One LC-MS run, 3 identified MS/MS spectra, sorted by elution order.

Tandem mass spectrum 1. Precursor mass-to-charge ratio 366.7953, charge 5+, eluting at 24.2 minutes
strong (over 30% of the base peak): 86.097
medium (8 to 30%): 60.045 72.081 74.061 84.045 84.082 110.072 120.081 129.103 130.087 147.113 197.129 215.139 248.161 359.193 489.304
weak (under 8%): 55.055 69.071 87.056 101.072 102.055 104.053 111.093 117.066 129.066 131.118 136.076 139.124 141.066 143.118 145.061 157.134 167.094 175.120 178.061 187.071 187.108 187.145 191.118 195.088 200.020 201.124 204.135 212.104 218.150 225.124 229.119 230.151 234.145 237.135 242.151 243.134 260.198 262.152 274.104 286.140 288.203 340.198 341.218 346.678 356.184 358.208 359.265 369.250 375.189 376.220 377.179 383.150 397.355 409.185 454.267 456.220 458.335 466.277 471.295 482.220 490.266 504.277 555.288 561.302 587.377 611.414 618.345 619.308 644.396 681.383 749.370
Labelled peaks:
72.081 → immonium V
74.061 → y1++
84.082 → immonium K-NH3
86.097 → immonium L/I
87.056 → immonium N
104.053 → immonium M
110.072 → immonium H
129.103 → y1-H2O
130.087 → y1-NH3
147.113 → y1
187.108 → y2-NH3
204.135 → y2
230.151 → b2
346.678 → y6++
356.184 → b6++
375.189 → y7++
383.150 → internal-HMN
409.185 → internal-GHVD
456.220 → y4
466.277 → b4
482.220 → internal-VHMN
555.288 → y5
749.370 → y7
Call: TKVHMNVGTIGHVDHGK, probability 99%
Precursor mass error: +1.9 ppm
Bond coverage: 9 of 16
Precursor neutral mass: 1828.940 Da
Stretches of unproven order: T1-K2, V3-H4, M5-N6, V7-I10, D14-H15
Likely co-fragmented peptide: SGEVVLK, charge 2, m/z 366.22; its peaks: b2 145.061, y2 260.198, b3 274.104, y3 359.265, y4 458.335, y5 587.377, y6 644.396

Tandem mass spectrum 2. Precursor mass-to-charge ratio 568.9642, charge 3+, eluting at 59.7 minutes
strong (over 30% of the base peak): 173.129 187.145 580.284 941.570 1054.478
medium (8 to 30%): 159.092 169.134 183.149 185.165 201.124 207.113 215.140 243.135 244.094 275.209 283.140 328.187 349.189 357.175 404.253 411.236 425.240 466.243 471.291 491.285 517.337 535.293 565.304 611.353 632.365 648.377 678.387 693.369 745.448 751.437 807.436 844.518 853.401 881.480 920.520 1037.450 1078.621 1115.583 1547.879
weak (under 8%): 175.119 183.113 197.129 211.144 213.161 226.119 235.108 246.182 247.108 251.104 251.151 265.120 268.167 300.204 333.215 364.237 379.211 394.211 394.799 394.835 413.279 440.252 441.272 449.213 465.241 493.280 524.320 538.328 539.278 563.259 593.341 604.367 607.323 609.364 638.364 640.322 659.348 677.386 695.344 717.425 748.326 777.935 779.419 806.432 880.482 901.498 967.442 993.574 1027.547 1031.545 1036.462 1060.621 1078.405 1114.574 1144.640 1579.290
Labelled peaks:
175.119 → y1
185.165 → a2
213.161 → b2
328.187 → b3
379.211 → y3
413.279 → a4
441.272 → b4
449.213 → y4-NH3
466.243 → y4
538.328 → b5
563.259 → y5-NH3
580.284 → y5
693.369 → y6
853.401 → y7
967.442 → y8
1036.462 → y9-H2O
1037.450 → y9-NH3
1054.478 → y9
Call: IVDIPISNC(+57.02)INSGFR, probability 99%
Precursor mass error: +2.5 ppm
Bond coverage: 12 of 14
Precursor neutral mass: 1703.871 Da
Stretches of unproven order: I1-V2, G13-F14
Likely co-fragmented peptide: TVKPGQLNEILHPVIDIASVK, charge 4, m/z 568.58; its peaks: b2 201.124, y2 246.182, y3 333.215, y4 404.253, y5 517.337, b6 611.353, y6 632.365, y7 745.448, y8 844.518, y9 941.570, y10 1078.621, y14 1547.879

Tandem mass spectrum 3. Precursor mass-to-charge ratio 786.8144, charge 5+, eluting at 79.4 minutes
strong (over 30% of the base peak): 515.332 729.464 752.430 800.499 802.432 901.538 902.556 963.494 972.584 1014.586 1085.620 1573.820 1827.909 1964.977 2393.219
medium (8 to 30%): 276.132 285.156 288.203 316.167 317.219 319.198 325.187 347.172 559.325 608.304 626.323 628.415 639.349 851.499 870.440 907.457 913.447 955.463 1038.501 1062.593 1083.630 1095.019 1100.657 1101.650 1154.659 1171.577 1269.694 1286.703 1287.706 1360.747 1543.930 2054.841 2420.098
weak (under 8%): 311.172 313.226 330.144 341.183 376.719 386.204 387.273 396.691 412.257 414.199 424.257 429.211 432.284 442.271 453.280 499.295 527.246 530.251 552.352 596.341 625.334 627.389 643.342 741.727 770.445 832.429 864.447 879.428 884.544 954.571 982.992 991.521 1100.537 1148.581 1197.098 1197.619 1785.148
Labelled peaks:
311.172 → b6-H2O++
313.226 → internal-ALK
316.167 → internal-PAF
319.198 → y3
325.187 → internal-PNI
376.719 → b7++
424.257 → internal-PNIV
432.284 → y4
453.280 → internal-LKPN
639.349 → b6
752.430 → b7
851.499 → b8
963.494 → y9
982.992 → y19++
1062.593 → b10-H2O
1148.581 → y22++
1827.909 → y18
1964.977 → y19
2393.219 → y23
Call: DALKPNIVQTLENTPAFIHGGPFANIAHGC(+57.02)NSILATK, probability 90%
Precursor mass error: +2.5 ppm
Bond coverage: 10 of 36
Precursor neutral mass: 3929.036 Da
Stretches of unproven order: D1-N6, Q9-T14, A16-I18, G20-H28, G29-I33, A35-K37
Likely co-fragmented peptide: GNLTGTVSQNVDAQATATLQVLR, charge 3, m/z 786.42; its peaks: b3 285.156, y2 288.203, b4 386.204, y3 387.273, y4 515.332, y5 628.415, b7 643.342, y6 729.464, y7 800.499, y9 972.584, y12 1286.703

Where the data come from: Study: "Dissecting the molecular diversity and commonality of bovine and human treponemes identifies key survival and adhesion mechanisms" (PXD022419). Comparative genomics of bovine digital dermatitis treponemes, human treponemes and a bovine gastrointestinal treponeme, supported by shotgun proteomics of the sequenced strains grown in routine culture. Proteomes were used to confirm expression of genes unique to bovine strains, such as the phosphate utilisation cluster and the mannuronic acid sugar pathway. The sample: organism: Treponema phagedenis; material: cell pellet. The sample was digested using trypsin. Data acquired on Q Exactive.